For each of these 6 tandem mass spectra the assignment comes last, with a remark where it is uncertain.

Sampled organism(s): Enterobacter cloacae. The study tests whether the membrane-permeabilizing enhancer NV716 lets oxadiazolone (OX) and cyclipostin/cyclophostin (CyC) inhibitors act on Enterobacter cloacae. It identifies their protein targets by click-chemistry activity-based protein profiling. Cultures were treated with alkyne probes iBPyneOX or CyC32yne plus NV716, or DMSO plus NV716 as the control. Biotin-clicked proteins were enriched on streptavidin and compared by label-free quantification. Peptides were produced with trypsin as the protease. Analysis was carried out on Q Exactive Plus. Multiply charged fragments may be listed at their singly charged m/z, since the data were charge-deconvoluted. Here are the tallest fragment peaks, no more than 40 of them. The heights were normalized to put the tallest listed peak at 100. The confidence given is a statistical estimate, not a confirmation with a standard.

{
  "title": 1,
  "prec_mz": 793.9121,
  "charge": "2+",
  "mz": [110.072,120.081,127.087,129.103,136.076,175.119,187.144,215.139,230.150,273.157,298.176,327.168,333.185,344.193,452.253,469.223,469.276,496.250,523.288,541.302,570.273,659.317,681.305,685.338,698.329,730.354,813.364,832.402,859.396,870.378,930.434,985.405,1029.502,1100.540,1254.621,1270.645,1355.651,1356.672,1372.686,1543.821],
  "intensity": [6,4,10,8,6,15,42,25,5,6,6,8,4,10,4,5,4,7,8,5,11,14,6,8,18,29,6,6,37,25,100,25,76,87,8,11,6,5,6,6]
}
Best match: unidentified

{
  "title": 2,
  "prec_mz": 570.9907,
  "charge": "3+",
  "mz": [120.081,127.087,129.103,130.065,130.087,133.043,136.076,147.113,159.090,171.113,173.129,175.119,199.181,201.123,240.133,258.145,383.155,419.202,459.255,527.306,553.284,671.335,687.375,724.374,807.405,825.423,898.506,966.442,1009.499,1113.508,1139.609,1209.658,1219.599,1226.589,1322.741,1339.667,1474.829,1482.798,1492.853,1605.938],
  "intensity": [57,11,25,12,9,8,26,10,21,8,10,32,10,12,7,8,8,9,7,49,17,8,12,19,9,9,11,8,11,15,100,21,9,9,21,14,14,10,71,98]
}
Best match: unidentified

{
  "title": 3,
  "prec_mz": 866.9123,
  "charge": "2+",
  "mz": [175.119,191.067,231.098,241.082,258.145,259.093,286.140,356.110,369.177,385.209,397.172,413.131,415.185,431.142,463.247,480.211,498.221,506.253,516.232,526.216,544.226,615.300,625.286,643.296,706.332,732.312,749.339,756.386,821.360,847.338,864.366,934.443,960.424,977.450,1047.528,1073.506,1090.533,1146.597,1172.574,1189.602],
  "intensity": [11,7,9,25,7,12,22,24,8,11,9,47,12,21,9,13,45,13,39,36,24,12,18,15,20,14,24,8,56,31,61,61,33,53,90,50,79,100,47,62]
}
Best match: EEDGIVLIDQDK[Carbamyl]C[Carbamidomethyl]R
Match confidence: very likely, 90%
Lower-ranked matches: none in contention
Formula: C70H117N21O28S | Explained intensity: 66%
Labelled peaks: 175.119 [y1]; 231.098 [a2]; 241.082 [b2-H2O]; 259.093 [b2]; 286.140 [internal-DGI]; 356.110 [b3-H2O]; 385.209 [internal-DGIV]; 413.131 [b4-H2O]; 415.185 [internal-EDGI]; 431.142 [b4]; 506.253 [y3]; 516.232 [a5]; 526.216 [b5-H2O]; 544.226 [b5]; 615.300 [a6]; 625.286 [b6-H2O]; 643.296 [b6]; 732.312 [y5-NH3]; 749.339 [y5]; 756.386 [b7]; 847.338 [y6-NH3]; 864.366 [y6]; 960.424 [y7-NH3]; 977.450 [y7]; 1073.506 [y8-NH3]; 1090.533 [y8]; 1172.574 [y9-NH3]; 1189.602 [y9]

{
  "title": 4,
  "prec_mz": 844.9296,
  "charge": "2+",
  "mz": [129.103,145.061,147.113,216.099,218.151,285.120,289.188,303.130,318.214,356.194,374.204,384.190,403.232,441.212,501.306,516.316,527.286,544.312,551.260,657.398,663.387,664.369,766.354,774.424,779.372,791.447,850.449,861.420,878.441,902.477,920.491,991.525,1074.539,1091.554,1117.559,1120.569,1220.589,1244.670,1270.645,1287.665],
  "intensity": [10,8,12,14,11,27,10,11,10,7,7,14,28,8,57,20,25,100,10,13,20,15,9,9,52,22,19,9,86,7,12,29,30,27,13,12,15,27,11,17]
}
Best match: SGASVGIDDMVIPEK[Carbamyl]K
Match confidence: very likely, 90%
Lower-ranked matches: none in contention
Formula: C71H121N19O26S | Explained intensity: 35%
Labelled peaks: 129.103 [y1-H2O]; 145.061 [b2]; 147.113 [y1]; 216.099 [b3]; 285.120 [b4-H2O]; 303.130 [b4]; 318.214 [y2]; 384.190 [b5-H2O]; 441.212 [b6-H2O]; 527.286 [y4-NH3]; 544.312 [y4]; 657.398 [y5]; 1117.559 [y9]; 1270.645 [y11-NH3]; 1287.665 [y11]

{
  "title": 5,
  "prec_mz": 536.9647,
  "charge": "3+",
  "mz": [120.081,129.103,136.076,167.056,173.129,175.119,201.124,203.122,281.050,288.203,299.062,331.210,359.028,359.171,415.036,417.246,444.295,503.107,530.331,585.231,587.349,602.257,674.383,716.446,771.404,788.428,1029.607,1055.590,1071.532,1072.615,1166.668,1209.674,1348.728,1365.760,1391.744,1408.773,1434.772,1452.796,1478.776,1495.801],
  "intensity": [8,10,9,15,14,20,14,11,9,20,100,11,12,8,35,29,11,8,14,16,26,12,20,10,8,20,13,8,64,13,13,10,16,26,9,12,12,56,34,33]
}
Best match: ISGAAHNELTK[Carbamyl]LGVR
Match confidence: very likely, 85%
Lower-ranked matches: none in contention
Formula: C68H117N23O22 | Explained intensity: 27%
Labelled peaks: 173.129 [a2]; 175.119 [y1]; 201.124 [b2]; 331.210 [y3]; 444.295 [y4]; 716.446 [y6]; 1055.590 [y9-NH3]; 1072.615 [y9]; 1209.674 [y10]; 1391.744 [y13-NH3]; 1408.773 [y13]; 1434.772 [b14]; 1478.776 [y14-NH3]; 1495.801 [y14]

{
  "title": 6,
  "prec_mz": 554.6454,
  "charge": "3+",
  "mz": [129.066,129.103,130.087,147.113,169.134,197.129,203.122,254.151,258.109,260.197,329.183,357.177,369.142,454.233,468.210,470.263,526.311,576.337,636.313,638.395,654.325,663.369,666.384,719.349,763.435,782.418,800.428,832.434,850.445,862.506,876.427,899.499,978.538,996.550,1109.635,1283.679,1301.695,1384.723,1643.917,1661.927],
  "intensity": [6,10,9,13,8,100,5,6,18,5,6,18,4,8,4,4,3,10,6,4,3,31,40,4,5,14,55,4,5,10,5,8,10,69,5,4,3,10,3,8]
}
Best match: AGSKVVIEAGM[Oxidation]ELTLK
Match confidence: long shot, 30%
Lower-ranked matches: [Carbamidomethyl]-KQIGNVEQYALTIK (long shot, 10%)
Labelled peaks, taking the likeliest candidate: 129.066 [b2]; 129.103 [y1-H2O]; 130.087 [y1-NH3]; 147.113 [y1]; 260.197 [y2]; 638.395 [b7-NH3]; 1283.679 [b13-H2O]; 1301.695 [b13]; 1384.723 [b14-H2O]